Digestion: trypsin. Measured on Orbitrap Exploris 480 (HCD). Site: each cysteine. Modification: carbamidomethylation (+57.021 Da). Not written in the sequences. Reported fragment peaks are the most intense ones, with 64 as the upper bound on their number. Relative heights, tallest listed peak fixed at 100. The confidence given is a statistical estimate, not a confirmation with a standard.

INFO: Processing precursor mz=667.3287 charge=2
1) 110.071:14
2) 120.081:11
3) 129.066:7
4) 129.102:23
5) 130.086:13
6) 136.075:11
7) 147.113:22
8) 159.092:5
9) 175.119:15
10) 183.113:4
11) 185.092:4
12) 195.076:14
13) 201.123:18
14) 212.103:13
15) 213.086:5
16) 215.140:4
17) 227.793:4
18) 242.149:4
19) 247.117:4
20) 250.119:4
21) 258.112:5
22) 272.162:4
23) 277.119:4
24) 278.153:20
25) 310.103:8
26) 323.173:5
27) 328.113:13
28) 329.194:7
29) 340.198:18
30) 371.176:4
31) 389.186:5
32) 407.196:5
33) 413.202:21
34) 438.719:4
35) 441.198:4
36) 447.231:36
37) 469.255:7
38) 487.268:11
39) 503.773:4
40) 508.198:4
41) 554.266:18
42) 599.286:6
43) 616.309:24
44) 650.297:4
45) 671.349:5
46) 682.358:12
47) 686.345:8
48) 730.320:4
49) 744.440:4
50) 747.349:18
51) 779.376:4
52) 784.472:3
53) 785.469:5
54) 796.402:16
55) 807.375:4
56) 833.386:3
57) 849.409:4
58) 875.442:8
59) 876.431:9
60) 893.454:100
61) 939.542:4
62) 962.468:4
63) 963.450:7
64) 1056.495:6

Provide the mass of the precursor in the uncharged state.
1332.643 Da, where the mass equals 2 times (m/z − 1.00728).

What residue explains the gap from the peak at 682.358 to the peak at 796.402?
Observed 114.044, residue mass 114.043, matched to asparagine (N).

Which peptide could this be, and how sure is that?
(-17.03)-QTDIPNKFEMK
Estimated probability: 99%
Runners-up: none in contention

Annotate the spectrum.
| m/z | ion |
|---|---|
| 147.11 | y1 |
| 278.15 | y2 |
| 407.20 | y3 |
| 554.27 | y4 |
| 682.36 | y5 |
| 796.40 | y6 |
| 893.45 | y7 |
| 447.23 | y7(2+) |
| 503.77 | y8(2+) |
| 213.09 | b2 |
| 328.11 | b3 |
| 441.20 | b4 |
| 1056.50 | b9 |
| 129.10 | y1-H2O |
| 130.09 | y1-NH3 |
| 389.19 | y3-H2O |
| 779.38 | y6-NH3 |
| 875.44 | y7-H2O |
| 876.43 | y7-NH3 |
| 438.72 | y7-NH3(2+) |
| 195.08 | b2-H2O |
| 310.10 | b3-H2O |
| 185.09 | a2 |
| 413.20 | a4 |
| 212.10 | int(PN) |
| 277.12 | int(FE) |
| 340.20 | int(PNK) |
| 487.27 | int(PNKF) |
| 616.31 | int(PNKFE) |
| 747.35 | int(PNKFEM) |
| 120.08 | imm F |

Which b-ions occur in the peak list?
b2, b3, b4 and b9.

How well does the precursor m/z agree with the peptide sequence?
m/z (calc) = 667.3265; error = +3.3 ppm.

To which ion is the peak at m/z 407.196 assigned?
m/z 407.196 represents y3, namely the last 3 residues (EMK), charge 1+.

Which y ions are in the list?
y1, y2, y3, y4, y5, y6, y7 and y8.